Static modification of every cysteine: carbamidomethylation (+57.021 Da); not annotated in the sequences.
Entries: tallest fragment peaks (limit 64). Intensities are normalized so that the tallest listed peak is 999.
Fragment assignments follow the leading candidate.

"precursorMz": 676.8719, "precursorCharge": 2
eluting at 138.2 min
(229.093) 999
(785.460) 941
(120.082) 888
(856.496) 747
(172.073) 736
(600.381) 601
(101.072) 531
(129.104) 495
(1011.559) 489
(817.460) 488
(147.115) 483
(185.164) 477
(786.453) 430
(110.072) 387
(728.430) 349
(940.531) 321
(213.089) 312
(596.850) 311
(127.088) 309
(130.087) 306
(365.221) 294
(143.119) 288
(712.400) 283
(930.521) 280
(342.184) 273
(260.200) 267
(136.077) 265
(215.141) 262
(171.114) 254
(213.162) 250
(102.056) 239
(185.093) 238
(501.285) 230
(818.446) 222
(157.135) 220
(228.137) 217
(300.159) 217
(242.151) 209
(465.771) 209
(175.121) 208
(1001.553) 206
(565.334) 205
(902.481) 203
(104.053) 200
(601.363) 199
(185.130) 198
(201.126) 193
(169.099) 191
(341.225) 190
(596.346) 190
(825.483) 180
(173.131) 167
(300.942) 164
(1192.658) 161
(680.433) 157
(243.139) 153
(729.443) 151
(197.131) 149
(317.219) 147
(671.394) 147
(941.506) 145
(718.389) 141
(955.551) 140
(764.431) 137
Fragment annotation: y1 +K (147.115), y3 +FA (365.221), y5 +TV (565.334), y6 +F (712.400), y7 +I (825.483), y8 +D (940.531), y9 +A (1011.559), b2 +NG (172.073), b3 +G (229.093), b4 +L (342.184), y1-H2O (129.104), y1-NH3 (130.087), y2-NH3 (201.126), internal-GGL (228.137), internal-GLA (242.151), internal-LAD (300.159), F immonium (120.082)
Suggested sequence: NGGLADIFTVFAK
Confidence: secure, 99%
PTMs: none; Elemental formula: C63H97N15O18; Precursor error: +11.6 ppm; Bonds covered: 9 of 12; Order not fixed by the main ion series: N1-G2, T9-V10, F11-A12

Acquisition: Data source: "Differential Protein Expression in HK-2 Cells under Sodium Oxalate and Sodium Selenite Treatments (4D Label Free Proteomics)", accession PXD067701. The sample analysed here came from Homo sapiens. The sample: strain: HK-2; material: cells. The enzyme used for digestion was trypsin. MS2 spectra: HCD, acquired on Q Exactive.